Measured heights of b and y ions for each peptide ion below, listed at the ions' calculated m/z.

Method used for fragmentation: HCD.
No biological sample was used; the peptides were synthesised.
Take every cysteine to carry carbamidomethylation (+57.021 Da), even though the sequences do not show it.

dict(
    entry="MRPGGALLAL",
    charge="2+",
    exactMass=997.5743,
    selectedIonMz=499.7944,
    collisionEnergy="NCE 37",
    peak_list={
    132.102: (3401, "y1"),
    203.139: (2800, "y2"),
    285.644: (200, "b6(2+)"),
    288.149: (800, "b2"),
    342.187: (500, "b7(2+)"),
    398.729: (300, "b8(2+)"),
    499.245: (200, "b5"),
    500.344: (200, "y5"),
    570.282: (4099, "b6"),
    683.366: (9999, "b7"),
    796.450: (3899, "b8"),
    867.487: (1300, "b9")
}
)

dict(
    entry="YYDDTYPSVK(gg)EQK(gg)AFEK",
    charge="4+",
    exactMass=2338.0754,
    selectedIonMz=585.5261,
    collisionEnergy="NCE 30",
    peak_list={
    147.113: (800, "y1"),
    276.155: (600, "y2"),
    327.134: (900, "b2"),
    423.224: (800, "y3"),
    442.161: (700, "b3"),
    494.261: (1200, "y4"),
    506.935: (1899, "y11(3+)"),
    557.188: (800, "b4"),
    561.290: (300, "y12(3+)"),
    618.323: (1300, "y8(2+)"),
    633.315: (200, "y14(3+)"),
    658.235: (2199, "b5"),
    667.857: (1000, "y9(2+)"),
    711.373: (1500, "y10(2+)"),
    736.399: (700, "y5"),
    759.899: (9999, "y11(2+)"),
    821.299: (200, "b6"),
    841.431: (400, "y12(2+)"),
    864.457: (400, "y6"),
    993.500: (800, "y7"),
    1235.638: (400, "y8")
}
)

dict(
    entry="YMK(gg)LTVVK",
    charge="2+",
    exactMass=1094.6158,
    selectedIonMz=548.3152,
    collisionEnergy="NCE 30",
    peak_list={
    147.113: (4199, "y1"),
    246.181: (3000, "y2"),
    295.111: (1600, "b2"),
    345.250: (1000, "y3"),
    401.263: (1100, "y6(2+)"),
    446.297: (2199, "y4"),
    466.784: (3401, "y7(2+)"),
    537.249: (2300, "b3"),
    559.381: (4199, "y5"),
    650.333: (700, "b4"),
    751.381: (600, "b5"),
    801.519: (9999, "y6"),
    850.449: (1500, "b6"),
    932.560: (3701, "y7"),
    949.518: (800, "b7")
}
)